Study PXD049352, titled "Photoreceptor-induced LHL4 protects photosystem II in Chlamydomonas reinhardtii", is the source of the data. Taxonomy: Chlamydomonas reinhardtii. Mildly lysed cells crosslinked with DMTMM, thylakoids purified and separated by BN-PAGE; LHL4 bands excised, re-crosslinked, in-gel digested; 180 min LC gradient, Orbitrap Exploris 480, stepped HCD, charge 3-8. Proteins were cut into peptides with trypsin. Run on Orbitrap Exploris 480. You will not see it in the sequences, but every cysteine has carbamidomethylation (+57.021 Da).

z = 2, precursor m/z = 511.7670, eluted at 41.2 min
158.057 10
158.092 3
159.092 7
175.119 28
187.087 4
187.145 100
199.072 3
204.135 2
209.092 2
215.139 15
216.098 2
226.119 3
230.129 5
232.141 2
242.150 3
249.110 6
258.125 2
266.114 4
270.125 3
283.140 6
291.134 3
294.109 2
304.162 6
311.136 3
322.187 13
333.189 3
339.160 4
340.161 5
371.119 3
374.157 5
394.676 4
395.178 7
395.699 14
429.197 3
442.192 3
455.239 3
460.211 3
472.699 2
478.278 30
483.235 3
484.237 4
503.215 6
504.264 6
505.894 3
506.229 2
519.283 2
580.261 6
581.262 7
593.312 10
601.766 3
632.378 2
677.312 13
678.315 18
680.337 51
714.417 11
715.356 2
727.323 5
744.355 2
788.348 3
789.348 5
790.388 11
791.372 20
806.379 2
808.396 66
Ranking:
- TLQSDGVFR	0.99
Chemical formula: C44H71N13O15
Calculated mass: 1021.5193 Da
Precursor error: +0.2 ppm
Share of listed intensity explained: 60%
Organism: Chlamydomonas reinhardtii
Neutral mass: 1021.519 Da
Peaks accounted for:
  158.092 y1-17
  175.119 y1
  187.145 a2
  215.139 b2
  216.098 int(QS)
  242.150 int(LQ)
  322.187 y2
  395.699 y7-18(2+)
  478.278 y4
  680.337 y6
  790.388 y7-18
  791.372 y7-17
  808.396 y7